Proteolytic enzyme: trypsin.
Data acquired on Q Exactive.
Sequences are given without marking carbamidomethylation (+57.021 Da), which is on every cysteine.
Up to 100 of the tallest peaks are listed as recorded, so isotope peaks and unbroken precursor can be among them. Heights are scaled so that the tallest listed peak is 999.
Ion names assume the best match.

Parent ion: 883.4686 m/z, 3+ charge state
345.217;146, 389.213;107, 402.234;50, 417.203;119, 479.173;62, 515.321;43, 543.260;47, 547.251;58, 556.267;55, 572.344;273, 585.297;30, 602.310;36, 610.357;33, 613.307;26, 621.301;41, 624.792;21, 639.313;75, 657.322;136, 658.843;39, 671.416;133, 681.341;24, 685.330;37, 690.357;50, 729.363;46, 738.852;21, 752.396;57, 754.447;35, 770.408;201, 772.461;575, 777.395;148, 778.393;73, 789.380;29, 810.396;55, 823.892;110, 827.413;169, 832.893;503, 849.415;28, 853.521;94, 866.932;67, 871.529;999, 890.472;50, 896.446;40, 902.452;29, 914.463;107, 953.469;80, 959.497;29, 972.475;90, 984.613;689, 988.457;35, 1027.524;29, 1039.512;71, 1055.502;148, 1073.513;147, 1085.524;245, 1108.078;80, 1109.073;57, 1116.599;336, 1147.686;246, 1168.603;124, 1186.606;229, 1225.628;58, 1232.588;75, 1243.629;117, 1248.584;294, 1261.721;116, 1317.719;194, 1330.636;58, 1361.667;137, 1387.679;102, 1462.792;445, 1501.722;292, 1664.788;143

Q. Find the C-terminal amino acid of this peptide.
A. Residue: lysine (K).

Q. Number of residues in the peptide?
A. Its length is 27 residues.

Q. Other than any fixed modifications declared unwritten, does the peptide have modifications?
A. Modifications to report: none.

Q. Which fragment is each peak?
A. 345.217 is y3, 402.234 is y4, 417.203 is b4, 515.321 is y5, 572.344 is y6, 585.297 is b6, 613.307 is b13-H2O++, 657.322 is b14-NH3++, 671.416 is y7, 685.330 is b15-H2O++, 754.447 is y8-H2O, 772.461 is y8, 810.396 is b8-H2O, 823.892 is b17-H2O++, 832.893 is b17++, 853.521 is y9-H2O, 871.529 is y9, 959.497 is y20-H2O++, 972.475 is b10, 984.613 is y10, 1055.502 is b11-H2O, 1073.513 is b11, 1108.078 is y23-NH3++, 1116.599 is y23++, 1147.686 is y11, 1168.603 is b12-H2O, 1186.606 is b12, 1225.628 is b13-H2O, 1243.629 is b13, 1261.721 is y12, 1330.636 is b14, 1387.679 is b15, 1462.792 is y15, 1501.722 is b16, 1664.788 is b17

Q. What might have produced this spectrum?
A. STDLPAKDGSTLGSGNYIVTVGLGTPK
P(correct): 0.99